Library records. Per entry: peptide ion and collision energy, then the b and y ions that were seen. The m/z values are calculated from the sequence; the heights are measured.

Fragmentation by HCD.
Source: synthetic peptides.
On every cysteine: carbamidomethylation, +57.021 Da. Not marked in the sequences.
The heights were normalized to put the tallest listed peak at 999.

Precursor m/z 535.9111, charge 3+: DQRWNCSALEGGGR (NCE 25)
173.595 | 7 [y4²⁺]
175.119 | 30 [y1]
232.140 | 17 [y2]
238.117 | 16 [y5²⁺]
244.093 | 44 [b2]
289.162 | 82 [y3]
294.659 | 129 [y6²⁺]
330.177 | 19 [y7²⁺]
346.183 | 756 [y4]
350.662 | 76 [b5²⁺]
373.693 | 8 [y8²⁺]
400.194 | 39 [b3]
430.677 | 124 [b6²⁺]
453.709 | 36 [y9²⁺]
474.193 | 97 [b7²⁺]
475.226 | 999 [y5]
509.712 | 203 [b8²⁺]
566.254 | 62 [b9²⁺]
586.273 | 47 [b4]
588.310 | 781 [y6]
603.770 | 9 [y11²⁺]
630.775 | 20 [b10²⁺]
659.347 | 380 [y7]
681.820 | 96 [y12²⁺]
700.316 | 143 [b5]
746.379 | 202 [y8]
860.347 | 44 [b6]
906.410 | 39 [y9]
947.379 | 61 [b7]
1018.416 | 379 [b8]
1131.500 | 58 [b9]

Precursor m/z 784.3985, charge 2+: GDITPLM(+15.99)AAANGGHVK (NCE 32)
147.113 | 79 [y1]
173.056 | 20 [b2]
246.181 | 69 [y2]
286.140 | 317 [b3]
383.240 | 49 [y3]
387.187 | 416 [b4]
440.262 | 24 [y4]
484.240 | 34 [b5]
486.240 | 117 [y10²⁺]
497.283 | 84 [y5]
542.782 | 97 [y11²⁺]
591.308 | 999 [y12²⁺]
611.326 | 147 [y6]
641.832 | 251 [y13²⁺]
682.363 | 260 [y7]
744.360 | 18 [b7]
753.400 | 263 [y8]
824.437 | 435 [y9]
971.473 | 355 [y10]
1084.557 | 82 [y11]
1181.609 | 744 [y12]
1282.657 | 36 [y13]

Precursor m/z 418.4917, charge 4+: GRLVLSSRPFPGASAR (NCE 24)
167.098 | 22 [y3²⁺]
175.119 | 35 [y1]
202.616 | 20 [y4²⁺]
214.130 | 10 [b2]
246.156 | 43 [y2]
270.187 | 19 [b5²⁺]
279.653 | 143 [y6²⁺]
290.515 | 13 [b8³⁺]
313.703 | 10 [b6²⁺]
327.214 | 33 [b3]
333.188 | 230 [y3]
357.219 | 5 [b7²⁺]
371.889 | 7 [b10³⁺]
404.225 | 172 [y4]
415.895 | 5 [y12³⁺]
423.247 | 6 [b12³⁺]
426.282 | 191 [b4]
435.269 | 62 [b8²⁺]
461.247 | 373 [y5]
479.764 | 7 [y9²⁺]
483.796 | 9 [b9²⁺]
523.281 | 68 [y10²⁺]
539.366 | 37 [b5]
557.330 | 999 [b10²⁺]
566.797 | 360 [y11²⁺]
623.339 | 87 [y12²⁺]
634.367 | 431 [b12²⁺]
669.886 | 68 [b13²⁺]

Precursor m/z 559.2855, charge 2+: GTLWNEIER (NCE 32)
159.076 | 77 [b2]
175.119 | 128 [y1]
304.162 | 97 [y2]
417.246 | 150 [y3]
423.709 | 47 [y6²⁺]
458.240 | 52 [b4]
480.251 | 35 [y7²⁺]
546.288 | 194 [y4]
572.283 | 11 [b5]
660.331 | 941 [y5]
701.325 | 5 [b6]
846.410 | 999 [y6]
959.495 | 187 [y7]

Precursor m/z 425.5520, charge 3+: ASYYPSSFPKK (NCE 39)
147.113 | 195 [y1]
159.076 | 133 [b2]
275.208 | 177 [y2]
322.140 | 42 [b3]
372.261 | 999 [y3]
395.727 | 123 [y7²⁺]
519.329 | 127 [y4]
606.361 | 149 [y5]
693.393 | 394 [y6]
790.446 | 406 [y7]
953.509 | 28 [y8]